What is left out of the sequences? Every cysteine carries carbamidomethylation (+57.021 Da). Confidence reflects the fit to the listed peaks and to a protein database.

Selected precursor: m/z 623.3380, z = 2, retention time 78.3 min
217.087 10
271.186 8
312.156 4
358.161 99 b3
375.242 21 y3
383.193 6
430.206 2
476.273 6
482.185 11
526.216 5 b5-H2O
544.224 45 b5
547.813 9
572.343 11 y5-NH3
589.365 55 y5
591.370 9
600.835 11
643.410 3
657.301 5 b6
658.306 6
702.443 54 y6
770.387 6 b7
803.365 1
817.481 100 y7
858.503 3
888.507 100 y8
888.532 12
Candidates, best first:
#1 [Formyl]-DTIADIITSIR (0.85)
Modifications: formylation on the N-terminus | Calculated mass: 1244.6612 Da | Explained intensity: 83% | Bonds covered: 6 of 10 | Protein: Small ribosomal subunit protein uS8c (rps8, P56801) | Protein positions: 4-14 | Protein's organism: Arabidopsis thaliana | Observed mass: 1244.661 Da

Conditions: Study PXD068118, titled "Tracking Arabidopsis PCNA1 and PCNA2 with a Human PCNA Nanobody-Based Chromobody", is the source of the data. Source organism: Arabidopsis thaliana. The sample: material: flower buds; genotype: pPCNA1-PCNA1-TagRFP expressing; treatment: pull-down with RFP-Trap; extract: formaldehyde cross-linked RFP-Trap immunoprecipitate. The protease used was trypsin. Which instrument? timsTOF Pro 2.